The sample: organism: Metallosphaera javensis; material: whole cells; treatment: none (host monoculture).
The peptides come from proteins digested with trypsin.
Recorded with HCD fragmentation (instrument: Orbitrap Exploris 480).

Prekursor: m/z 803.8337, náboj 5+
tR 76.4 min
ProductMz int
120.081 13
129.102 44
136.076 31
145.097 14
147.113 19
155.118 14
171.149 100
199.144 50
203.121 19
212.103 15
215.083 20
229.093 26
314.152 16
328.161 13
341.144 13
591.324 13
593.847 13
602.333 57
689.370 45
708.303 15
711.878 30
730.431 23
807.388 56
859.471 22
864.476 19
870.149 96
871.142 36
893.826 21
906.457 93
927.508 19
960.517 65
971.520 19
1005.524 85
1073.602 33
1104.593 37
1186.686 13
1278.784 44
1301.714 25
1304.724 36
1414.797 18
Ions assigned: 129.102 -> y1-18 | 136.076 -> imm. Y | 147.113 -> y1 | 171.149 -> a2 | 199.144 -> b2 | 212.103 -> internal-PN | 341.144 -> internal-PNE | 593.847 -> y10^2+ | 602.333 -> y5 | 730.431 -> y6 | 807.388 -> b7 | 859.471 -> y7 | 870.149 -> y22^3+ | 893.826 -> y23^3+ | 906.457 -> b8 | 927.508 -> y24^3+ | 960.517 -> y8 | 1005.524 -> b9 | 1073.602 -> y9 | 1104.593 -> b10 | 1186.686 -> y10 | 1301.714 -> y11 | 1304.724 -> y22^2+ | 1414.797 -> y12
Candidates:
1) VVYSDKDVVVMTAPNEEELKQILLDLLTEKPMNLK (0.99)
Modified residues: none; Molecular formula: C179H300N42O57S2; Error: +0.3 ppm; Share of listed intensity explained: 73%; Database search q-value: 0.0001; Measured neutral mass: 4014.132 Da; Order taken from the database: Y3-D7, P14-L23, P31-L34